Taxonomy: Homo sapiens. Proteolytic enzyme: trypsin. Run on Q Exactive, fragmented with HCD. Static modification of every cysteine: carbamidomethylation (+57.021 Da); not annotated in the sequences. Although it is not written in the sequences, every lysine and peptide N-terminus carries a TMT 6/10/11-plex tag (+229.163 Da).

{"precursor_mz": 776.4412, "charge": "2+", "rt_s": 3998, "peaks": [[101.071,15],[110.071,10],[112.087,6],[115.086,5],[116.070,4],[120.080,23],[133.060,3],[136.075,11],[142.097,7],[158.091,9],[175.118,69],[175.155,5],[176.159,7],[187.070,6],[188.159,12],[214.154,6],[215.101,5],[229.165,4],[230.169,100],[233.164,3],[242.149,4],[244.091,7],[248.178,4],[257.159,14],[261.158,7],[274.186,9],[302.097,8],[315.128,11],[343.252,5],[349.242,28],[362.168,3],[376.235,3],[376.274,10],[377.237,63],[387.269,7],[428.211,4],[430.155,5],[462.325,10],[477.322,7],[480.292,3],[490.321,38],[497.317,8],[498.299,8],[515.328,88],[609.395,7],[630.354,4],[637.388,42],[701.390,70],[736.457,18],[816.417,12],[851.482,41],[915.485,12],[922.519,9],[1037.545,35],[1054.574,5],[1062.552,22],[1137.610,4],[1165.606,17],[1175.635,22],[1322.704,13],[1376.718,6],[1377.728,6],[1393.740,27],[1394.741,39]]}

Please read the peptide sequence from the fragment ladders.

For precursor m/z 776.4412 and charge 2+: neutral mass 1550.868 Da.

Starting from water plus a proton (19.018), the y series reads from the C-terminus:
y1 175.118: +156.100 = R
y2 274.186: +99.068 = V
y3 387.269: +113.083 = L/I
y4 515.328: +128.059 = Q
y5 630.354: +115.026 = D
y6 701.390: +71.036 = A
y7 816.417: +115.027 = D
y8 915.485: +99.068 = V
y9 1062.552: +147.067 = F
y10 1175.635: +113.083 = L/I
The last y ion falls 376.24 short of MH+, which corresponds to F with the terminal +229.16

Take a proton (1.007) as the start and read the b series from the N-terminus:
b1 377.237: +376.230 = F with the terminal +229.16
b2 490.321: +113.084 = L/I
b3 637.388: +147.067 = F
b4 736.457: +99.069 = V
b5 851.482: +115.025 = D
b6 922.519: +71.037 = A
b7 1037.545: +115.026 = D
b8 1165.606: +128.061 = Q
From the final b ion to the whole peptide (MH+ minus water): 368.26 = a stretch that the mass alone does not identify

Matched to FLFVDADQIVR, 1550.866 Da calc. These steps cannot tell L from I.

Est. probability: 0.99
Peak assignments: y1 = 175.118, y2 = 274.186, y3 = 387.269, y4 = 515.328, y5 = 630.354, y6 = 701.390, y7 = 816.417, y8 = 915.485, y9 = 1062.552, y10 = 1175.635, b1 = 377.237, b2 = 490.321, b3 = 637.388, b4 = 736.457, b5 = 851.482, b6 = 922.519, b7 = 1037.545, b8 = 1165.606, y1-NH3 = 158.091, y2-NH3 = 257.159, y4-H2O = 497.317, y4-NH3 = 498.299, a1 = 349.242, a2 = 462.325, a3 = 609.395, a8 = 1137.610, int. DA = 187.070, int. QI-CO = 214.154, int. VD = 215.101, int. LF-CO = 233.164, int. QI = 242.149, int. DQ = 244.091, int. LF = 261.158, int. DAD = 302.097, int. ADQ = 315.128, int. FVD = 362.168, int. ADQI = 428.211, int. DADQ = 430.155, immonium Q = 101.071, immonium R-NH3 = 112.087, immonium F = 120.080, cleaved tag = 230.169